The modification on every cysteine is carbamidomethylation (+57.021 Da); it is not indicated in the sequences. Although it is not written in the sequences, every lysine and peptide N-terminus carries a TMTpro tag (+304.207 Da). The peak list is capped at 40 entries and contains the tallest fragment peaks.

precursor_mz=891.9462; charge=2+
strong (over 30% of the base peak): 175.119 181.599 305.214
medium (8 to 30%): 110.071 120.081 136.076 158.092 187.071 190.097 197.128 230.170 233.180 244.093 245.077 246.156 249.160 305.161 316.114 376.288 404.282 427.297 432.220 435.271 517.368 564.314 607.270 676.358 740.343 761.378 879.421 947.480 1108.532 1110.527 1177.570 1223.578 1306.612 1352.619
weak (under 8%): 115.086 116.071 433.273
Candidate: QQDLDEADELFR (confidence 99%)
PTMs: only the fixed ones
Formula: C70[13C]7H120N18[15N]2O28
Mass error: +1.2 ppm
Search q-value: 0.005
Source protein: 7-alpha-hydroxycholest-4-en-3-one 12-alpha-hydroxylase (Cyp8b1, O88962)
Organism: Mus musculus
Precursor neutral mass: 1781.878 Da
Order not shown by the fragments: Q2-D3, L4-D5, E6-D8, L10-F11
Assignments: 175.119 y1 | 305.214 cleaved tag | 564.314 y4 | 120.081 immonium F | 158.092 y1-NH3 | 316.114 internal DEA | 305.161 y2-NH3 | 435.271 y3 | 879.421 y7 | 676.358 b3 | 433.273 b1

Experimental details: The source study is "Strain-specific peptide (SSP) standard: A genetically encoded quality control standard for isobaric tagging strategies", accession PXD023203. Organism(s): Mus musculus. enzyme=trypsin. Fragmentation was carried out by HCD, with Orbitrap Eclipse as the instrument.